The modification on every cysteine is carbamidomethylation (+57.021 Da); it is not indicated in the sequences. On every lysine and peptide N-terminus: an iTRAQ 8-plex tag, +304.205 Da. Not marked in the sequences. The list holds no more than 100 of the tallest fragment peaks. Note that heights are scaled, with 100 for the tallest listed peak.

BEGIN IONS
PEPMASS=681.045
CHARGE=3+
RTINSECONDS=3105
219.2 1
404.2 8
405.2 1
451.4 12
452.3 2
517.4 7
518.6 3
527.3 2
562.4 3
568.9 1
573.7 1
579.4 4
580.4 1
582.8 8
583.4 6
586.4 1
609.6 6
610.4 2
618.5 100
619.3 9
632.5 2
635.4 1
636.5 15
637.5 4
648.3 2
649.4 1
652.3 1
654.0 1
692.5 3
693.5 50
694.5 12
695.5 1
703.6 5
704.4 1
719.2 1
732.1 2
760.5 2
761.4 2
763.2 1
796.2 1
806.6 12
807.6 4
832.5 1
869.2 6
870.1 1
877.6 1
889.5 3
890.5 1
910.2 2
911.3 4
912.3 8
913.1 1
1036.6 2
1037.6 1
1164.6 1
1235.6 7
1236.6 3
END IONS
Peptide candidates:
  VIDQEM(ox)QAIGGQK: 99%
Mods: oxidation on M6; Monoisotopic mass: 2040.1135 Da; Share of listed intensity explained: 78%; Bonds covered: 10 of 12; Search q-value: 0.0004; Source protein: Probable proline--tRNA ligase, mitochondrial (Pars2, Q5M7W7); Position in protein: 104-116; Observed mass: 2040.113 Da; Residues the ladder does not order: V1-I2, Q4-E5
Peak annotations: 451.4 -> y1+ +K; 579.4 -> y2+ +Q; 636.5 -> y3+ +G; 693.5 -> y4+ +G; 806.6 -> y5+ +I; 877.6 -> y6+ +A; 517.4 -> b2+ +VI; 632.5 -> b3+ +D; 889.5 -> b5+ +QE; 1036.6 -> b6+ +M(ox); 1164.6 -> b7+ +Q; 582.8 -> b7++; 1235.6 -> b8+ +A; 618.5 -> b8++; 703.6 -> b10++ +IG; 562.4 -> y2-NH3+; 609.6 -> b8-H2O++; 452.3 -> y1+ 13C; 518.6 -> b2+ 13C; 580.4 -> y2+ 13C; 637.5 -> y3+ 13C; 694.5 -> y4+ 13C; 807.6 -> y5+ 13C; 890.5 -> b5+ 13C; 1037.6 -> b6+ 13C; 1236.6 -> b8+ 13C

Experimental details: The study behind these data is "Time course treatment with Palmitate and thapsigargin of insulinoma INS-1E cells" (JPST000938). The sample was sourced from Rattus rattus. Sample details: material: INS-1E insulinoma cells; strain: INS-1E. Digested with trypsin. Note that the data were acquired on LTQ Orbitrap Velos with CID fragmentation. Low-resolution MS/MS; allow 0.5 m/z on fragment masses.